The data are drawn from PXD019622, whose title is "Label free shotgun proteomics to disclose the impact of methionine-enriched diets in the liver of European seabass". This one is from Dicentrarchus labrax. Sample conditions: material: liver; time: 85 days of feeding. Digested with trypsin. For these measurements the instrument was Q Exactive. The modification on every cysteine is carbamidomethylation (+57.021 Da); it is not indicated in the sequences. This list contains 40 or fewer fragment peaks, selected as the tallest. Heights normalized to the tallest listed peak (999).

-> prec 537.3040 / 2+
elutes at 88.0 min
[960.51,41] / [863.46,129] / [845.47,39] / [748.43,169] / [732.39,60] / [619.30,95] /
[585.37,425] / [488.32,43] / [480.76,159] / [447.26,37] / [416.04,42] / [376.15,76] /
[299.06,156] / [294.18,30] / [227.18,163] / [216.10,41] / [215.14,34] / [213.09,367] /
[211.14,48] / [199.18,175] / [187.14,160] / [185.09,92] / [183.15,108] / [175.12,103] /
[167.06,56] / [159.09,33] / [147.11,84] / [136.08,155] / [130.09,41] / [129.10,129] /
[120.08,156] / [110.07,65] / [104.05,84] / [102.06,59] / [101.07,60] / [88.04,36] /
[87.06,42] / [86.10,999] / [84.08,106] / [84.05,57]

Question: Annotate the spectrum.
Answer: 175.12 y1, 488.32 y4, 585.37 y5, 748.43 y6, 863.46 y7, 960.51 y8, 480.76 y8++, 211.14 b2, 183.15 a2, 185.09 int. PS, 199.18 int. LL-CO, 213.09 int. PD, 227.18 int. LL, 376.15 int. PDY, 86.10 L/I immonium, 88.04 D immonium, 136.08 Y immonium

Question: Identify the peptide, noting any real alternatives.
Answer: IPDYPSLLR
Confidence: firm, 99%

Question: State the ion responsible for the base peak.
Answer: The ion L/I immonium gives the peak at m/z 86.10; it corresponds to the immonium ion of leucine or isoleucine.

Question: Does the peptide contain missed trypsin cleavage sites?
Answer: No missed cleavages.

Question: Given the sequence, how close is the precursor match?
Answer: That is an error of +1.6 ppm, since the calculated m/z is 537.3031.